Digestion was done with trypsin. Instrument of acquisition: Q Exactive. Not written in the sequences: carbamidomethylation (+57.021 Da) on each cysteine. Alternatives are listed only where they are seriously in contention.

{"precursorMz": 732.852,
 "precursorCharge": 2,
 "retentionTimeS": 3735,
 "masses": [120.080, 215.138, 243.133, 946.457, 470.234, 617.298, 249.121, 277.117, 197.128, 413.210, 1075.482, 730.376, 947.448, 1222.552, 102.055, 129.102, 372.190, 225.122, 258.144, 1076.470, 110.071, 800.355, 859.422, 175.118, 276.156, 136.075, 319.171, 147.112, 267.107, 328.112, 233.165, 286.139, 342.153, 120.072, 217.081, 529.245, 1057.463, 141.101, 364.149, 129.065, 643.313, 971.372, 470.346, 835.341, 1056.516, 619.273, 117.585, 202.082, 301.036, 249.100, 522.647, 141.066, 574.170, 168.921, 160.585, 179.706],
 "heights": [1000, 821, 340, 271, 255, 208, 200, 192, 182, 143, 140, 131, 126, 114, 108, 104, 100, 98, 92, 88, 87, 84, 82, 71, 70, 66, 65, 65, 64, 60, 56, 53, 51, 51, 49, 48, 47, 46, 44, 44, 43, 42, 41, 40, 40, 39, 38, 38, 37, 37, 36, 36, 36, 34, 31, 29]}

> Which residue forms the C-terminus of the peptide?
The residue is lysine (K).

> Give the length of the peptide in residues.
12 residues.

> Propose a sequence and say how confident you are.
ELFESELFGHEK
Confidence in the match: almost certain

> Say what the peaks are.
102.055 [a1]; 110.071 [imm H]; 120.080 [imm F]; 129.102 [y1-H2O]; 147.112 [y1]; 215.138 [a2]; 217.081 [int(ES)]; 225.122 [b2-H2O]; 243.133 [b2]; 249.121 [int(FE-CO)]; 258.144 [y2-H2O]; 267.107 [int(HE)]; 276.156 [y2]; 277.117 [int(FE)]; 342.153 [int(FGH)]; 364.149 [int(FES)]; 372.190 [b3-H2O]; 413.210 [y3]; 470.234 [y4]; 529.245 [y9-H2O^2]; 617.298 [y5]; 730.376 [y6]; 859.422 [y7]; 946.457 [y8]; 1075.482 [y9]; 1222.552 [y10]

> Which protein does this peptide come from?
Sigma-54 dependent transcriptional regulator (atoC, A0A0K2GEN3), residues 207 to 218.

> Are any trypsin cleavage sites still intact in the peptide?
None.